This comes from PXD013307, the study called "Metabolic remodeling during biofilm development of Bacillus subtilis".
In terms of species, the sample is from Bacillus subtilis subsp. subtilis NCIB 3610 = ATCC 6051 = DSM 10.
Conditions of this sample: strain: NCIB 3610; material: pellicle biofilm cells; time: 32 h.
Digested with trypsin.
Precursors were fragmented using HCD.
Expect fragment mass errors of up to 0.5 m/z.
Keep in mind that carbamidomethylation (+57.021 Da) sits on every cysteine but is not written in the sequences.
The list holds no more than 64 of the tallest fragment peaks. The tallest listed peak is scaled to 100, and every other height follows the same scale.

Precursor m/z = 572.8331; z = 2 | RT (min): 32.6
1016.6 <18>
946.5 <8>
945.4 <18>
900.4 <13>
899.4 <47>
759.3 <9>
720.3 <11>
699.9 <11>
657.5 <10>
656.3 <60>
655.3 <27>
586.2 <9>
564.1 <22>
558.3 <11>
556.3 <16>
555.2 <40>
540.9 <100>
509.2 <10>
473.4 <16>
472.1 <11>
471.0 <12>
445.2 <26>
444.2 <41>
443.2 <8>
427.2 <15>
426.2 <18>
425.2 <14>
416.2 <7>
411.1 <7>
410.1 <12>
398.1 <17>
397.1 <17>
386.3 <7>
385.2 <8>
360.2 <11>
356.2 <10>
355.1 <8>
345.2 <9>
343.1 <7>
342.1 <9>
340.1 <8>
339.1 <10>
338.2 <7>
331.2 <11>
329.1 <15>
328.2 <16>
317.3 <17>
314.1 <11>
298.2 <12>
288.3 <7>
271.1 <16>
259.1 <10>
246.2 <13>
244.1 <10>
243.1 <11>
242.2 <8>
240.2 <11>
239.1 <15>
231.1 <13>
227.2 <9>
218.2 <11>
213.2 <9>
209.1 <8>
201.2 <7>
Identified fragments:
246.2: y2
317.3: y3
759.3: y7
945.4: y9
1016.6: y10
271.1: b3
586.2: b6
899.4: b9
243.1: a3
473.4: y9 2+ or b5
564.1: precursor-H2O 2+
900.4: b9 M+1
946.5: y9 M+1
Matches:
1. KAADSILEAVK [almost certain]
Mods: none
Molecular formula: C50H89N13O17
Precursor mass error: +1.5 ppm
Intensity explained: 22%
Backbone bonds with an ion: 7 of 10
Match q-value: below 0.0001
Protein match: Uncharacterized UDP-glucosyltransferase YojK (yojK, O31853)
Protein positions: 387-397
Taxon: Bacillus subtilis
Neutral mass: 1143.652 Da
Order taken from the database: S5-I6, L7-E8, V10-K11